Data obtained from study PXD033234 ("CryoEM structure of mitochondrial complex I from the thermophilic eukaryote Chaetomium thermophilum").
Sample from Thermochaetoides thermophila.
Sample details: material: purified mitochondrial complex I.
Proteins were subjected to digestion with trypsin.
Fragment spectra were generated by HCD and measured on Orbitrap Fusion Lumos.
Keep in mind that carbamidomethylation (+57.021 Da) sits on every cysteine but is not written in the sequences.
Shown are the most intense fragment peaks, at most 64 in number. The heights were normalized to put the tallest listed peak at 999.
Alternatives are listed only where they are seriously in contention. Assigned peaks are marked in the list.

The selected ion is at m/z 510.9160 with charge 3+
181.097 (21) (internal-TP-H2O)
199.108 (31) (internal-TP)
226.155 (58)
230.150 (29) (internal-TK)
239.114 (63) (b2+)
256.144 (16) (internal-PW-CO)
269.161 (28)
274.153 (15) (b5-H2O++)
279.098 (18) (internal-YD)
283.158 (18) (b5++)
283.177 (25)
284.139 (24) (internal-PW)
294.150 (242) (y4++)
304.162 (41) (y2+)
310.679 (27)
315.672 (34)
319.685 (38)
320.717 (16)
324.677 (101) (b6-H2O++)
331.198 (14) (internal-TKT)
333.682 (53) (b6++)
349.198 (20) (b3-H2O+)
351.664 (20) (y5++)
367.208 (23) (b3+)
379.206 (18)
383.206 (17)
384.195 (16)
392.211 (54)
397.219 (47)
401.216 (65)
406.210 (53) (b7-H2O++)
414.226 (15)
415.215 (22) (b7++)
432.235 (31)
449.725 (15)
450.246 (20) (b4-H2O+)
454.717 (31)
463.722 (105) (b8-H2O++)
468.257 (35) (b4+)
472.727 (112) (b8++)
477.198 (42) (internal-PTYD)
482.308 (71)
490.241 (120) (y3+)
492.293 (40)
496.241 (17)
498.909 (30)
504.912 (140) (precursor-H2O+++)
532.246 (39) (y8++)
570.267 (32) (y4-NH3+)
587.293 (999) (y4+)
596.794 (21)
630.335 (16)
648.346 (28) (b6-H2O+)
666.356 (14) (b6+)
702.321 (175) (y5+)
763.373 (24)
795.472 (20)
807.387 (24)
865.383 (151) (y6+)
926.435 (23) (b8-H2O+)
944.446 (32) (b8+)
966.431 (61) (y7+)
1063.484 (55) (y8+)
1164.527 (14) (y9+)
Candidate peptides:
1) HTKTPTYDPWER, 0.99
Mods: none
Chemical formula: C69H99N19O21
Theoretical neutral mass: 1529.7263 Da
Explained intensity: 79%
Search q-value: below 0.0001
Protein: Uncharacterized protein (CTHT_0025810, G0S681)
Measured neutral mass: 1529.726 Da
Residues the ladder does not order: H1-T2, E11-R12